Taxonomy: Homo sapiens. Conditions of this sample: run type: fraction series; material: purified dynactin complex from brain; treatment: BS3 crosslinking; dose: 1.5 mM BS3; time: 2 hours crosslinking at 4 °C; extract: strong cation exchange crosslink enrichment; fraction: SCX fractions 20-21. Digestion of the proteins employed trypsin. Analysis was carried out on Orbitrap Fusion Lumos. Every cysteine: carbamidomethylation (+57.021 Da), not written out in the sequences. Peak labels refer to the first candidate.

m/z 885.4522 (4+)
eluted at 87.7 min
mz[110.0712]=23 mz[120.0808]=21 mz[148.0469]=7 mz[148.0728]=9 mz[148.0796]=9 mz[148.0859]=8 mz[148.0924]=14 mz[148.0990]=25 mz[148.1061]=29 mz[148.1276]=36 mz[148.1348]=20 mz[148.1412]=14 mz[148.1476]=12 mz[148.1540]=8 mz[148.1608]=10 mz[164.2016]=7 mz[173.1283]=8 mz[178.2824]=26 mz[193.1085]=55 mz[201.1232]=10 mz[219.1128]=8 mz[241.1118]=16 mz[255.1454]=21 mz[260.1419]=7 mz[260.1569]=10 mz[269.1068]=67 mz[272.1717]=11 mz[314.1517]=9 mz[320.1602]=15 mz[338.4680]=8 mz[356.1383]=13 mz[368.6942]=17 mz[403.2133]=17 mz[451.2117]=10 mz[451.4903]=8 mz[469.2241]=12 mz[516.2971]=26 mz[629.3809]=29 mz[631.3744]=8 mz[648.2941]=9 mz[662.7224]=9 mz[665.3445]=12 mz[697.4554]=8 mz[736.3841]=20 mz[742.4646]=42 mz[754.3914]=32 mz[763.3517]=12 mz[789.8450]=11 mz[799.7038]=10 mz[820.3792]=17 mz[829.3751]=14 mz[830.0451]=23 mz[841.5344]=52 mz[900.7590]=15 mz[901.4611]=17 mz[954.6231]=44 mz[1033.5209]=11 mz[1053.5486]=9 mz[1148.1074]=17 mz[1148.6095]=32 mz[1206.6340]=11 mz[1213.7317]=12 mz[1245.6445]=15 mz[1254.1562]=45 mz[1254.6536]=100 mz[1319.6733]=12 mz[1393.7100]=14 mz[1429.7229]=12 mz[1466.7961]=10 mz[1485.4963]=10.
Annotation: y2 +PR 272.1717; y3 +M 403.2133; y4 +L 516.2971; y5 +L 629.3809; y6 +L 742.4646; y7 +V 841.5344; y8 +L 954.6231; y20(2+) 1148.1074; y22(2+) +PD 1254.1562; y23(2+) +M 1319.6733; b2 +HM 269.1068; b3 +S 356.1383; b4 +L 469.2241; b7 +LTA 754.3914; b8 +F 901.4611; b22(3+) 829.3751; y2-NH3 255.1454; y22-NH3(2+) 1245.6445; b4-H2O 451.2117; b6-H2O 665.3445; b7-H2O 736.3841; b7-H2O(2+) 368.6942; a2 241.1118; int(SL-CO) 173.1283; int(SL) 201.1232; int(AF) 219.1128; int(TAF) 320.1602; imm H 110.0712; imm F 120.0808; y20(2+) M+1 1148.6095; y22(2+) M+1 1254.6536
Plausible peptides:
* HMSLLTAFMPDSFLRPGGDHDCVLVLLLMPR (prob. 99%)
PTMs: only the fixed ones; Mass error: +1.1 ppm; Share of listed intensity explained: 59%; Protein: Dynactin subunit 1 (DCTN1, Q14203); Measured neutral mass: 3537.780 Da; Order not fixed by the main ion series: H1-M2, L5-A7, P10-D11, S12-C22, P30-R31